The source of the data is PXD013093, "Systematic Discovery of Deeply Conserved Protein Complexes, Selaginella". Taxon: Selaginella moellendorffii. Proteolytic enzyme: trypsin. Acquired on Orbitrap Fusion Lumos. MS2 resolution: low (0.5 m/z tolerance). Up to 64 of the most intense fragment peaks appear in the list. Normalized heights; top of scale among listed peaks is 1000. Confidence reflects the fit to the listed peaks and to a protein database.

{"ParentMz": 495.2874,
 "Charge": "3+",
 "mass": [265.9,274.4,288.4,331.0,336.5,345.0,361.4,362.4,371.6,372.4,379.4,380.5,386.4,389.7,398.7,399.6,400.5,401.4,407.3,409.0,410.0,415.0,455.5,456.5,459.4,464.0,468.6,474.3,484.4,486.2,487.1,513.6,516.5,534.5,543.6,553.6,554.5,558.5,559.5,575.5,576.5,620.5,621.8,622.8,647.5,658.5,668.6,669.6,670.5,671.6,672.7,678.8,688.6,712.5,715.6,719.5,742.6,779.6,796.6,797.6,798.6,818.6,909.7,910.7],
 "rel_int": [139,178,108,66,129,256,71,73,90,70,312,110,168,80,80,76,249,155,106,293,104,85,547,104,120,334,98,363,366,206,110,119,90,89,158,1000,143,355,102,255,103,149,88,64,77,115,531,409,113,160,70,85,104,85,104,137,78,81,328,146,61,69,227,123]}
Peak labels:
ion	m/z
y6	668.6
y7 +Q	796.6
y8 +L	909.7
y8²⁺	455.5
y10²⁺ +PV	553.6
y12²⁺ +IH	678.8
b3 +KIH	379.4
b5 +PV	575.5
b5²⁺	288.4
b6 +L	688.6
b6²⁺	345.0
y7-NH3	779.6
b3-H2O	361.4
b3-NH3	362.4
b4-NH3	459.4
b5-NH3	558.5
b3+i	380.5
b5-NH3+i	559.5
b5+i	576.5
y7+i	797.6
y8+i	910.7
Rank 1: KIHPVLQGM(ox)FGLK
Confidence: 99%
Other possibilities: n/a
Modified residues: oxidation on M9 | Elemental formula: C69H114N18O16S | Precursor mass error: +1.5 ppm | Bonds covered: 5 of 12 | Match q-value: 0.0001 | From protein: NmrA-like domain-containing protein (SELMODRAFT_159626, D8SZ88) | Taxon: Selaginella moellendorffii | Observed mass: 1482.840 Da | Residues whose order the peaks leave open: I2-H3, P4-V5, G8-K13